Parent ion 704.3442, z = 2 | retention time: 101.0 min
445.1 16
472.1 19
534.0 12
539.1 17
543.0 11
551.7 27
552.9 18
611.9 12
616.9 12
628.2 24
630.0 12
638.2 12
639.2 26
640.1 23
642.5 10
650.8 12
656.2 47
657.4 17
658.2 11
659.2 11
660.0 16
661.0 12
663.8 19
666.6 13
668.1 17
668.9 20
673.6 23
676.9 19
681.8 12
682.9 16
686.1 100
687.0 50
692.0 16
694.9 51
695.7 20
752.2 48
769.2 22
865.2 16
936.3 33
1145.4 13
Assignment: GDEAVALLQM(+15.99)TPF
Posterior probability: 60%
Close rivals: none of these [40%]
Neutral mass: 1406.674 Da
Assignments:
b5 472.1
b6 543.0
a7 628.2
b7-H2O 638.2
y5 639.2
b7 656.2
prec-H2O++ 694.9
y6 752.2
b8 769.2
y7 865.2
y8 936.3
b11 1145.4

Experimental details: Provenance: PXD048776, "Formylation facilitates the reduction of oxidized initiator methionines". Organism of origin: Escherichia coli. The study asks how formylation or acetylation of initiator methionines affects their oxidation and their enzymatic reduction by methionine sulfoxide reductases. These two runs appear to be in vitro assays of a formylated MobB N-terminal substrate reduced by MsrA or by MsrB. The sample: method: C18 nanoLC, Orbitrap Fusion Lumos, positive mode, DDA CID. Proteins were cut into peptides with trypsin. Fragmentation type: CID. Low-resolution MS/MS; allow 0.5 m/z on fragment masses.